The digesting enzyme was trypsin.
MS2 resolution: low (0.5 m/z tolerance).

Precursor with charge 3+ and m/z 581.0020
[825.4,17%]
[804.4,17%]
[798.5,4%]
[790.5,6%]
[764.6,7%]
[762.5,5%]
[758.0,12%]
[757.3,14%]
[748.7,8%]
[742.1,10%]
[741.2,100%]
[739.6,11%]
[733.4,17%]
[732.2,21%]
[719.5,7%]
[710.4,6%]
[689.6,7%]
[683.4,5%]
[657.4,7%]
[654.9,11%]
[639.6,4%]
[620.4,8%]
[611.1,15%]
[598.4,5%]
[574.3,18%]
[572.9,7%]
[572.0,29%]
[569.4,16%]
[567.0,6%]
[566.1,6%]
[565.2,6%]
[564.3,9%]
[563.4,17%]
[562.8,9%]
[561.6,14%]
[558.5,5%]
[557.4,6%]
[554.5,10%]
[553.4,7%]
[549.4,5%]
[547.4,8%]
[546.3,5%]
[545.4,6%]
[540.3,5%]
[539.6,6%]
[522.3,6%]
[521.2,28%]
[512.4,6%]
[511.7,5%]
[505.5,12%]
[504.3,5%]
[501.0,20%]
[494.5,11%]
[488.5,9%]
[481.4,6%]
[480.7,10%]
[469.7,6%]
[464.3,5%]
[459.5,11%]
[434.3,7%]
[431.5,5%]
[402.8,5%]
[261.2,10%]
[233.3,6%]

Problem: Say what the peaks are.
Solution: 261.2 = b2; 464.3 = y4; 501.0 = y10(2+); 521.2 = y5; 522.3 = y5 13C; 557.4 = y11(2+); 561.6 = b11(2+); 611.1 = b12(2+); 620.4 = y6; 719.5 = y7; 733.4 = b15(2+); 741.2 = y15(2+); 790.5 = y8

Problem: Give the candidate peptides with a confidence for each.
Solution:
1. LFPGVNIPIAVVGTSEK (99%)

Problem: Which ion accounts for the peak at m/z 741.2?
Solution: m/z 741.2 represents y15(2+), namely the last 15 residues (PGVNIPIAVVGTSEK), charge 2+.

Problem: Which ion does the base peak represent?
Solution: Identity of m/z 741.2: y15(2+) - the last 15 residues (PGVNIPIAVVGTSEK), charge 2+.

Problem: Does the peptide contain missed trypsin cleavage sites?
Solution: Missed cleavages: none.

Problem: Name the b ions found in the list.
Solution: b2, b11, b12 and b15.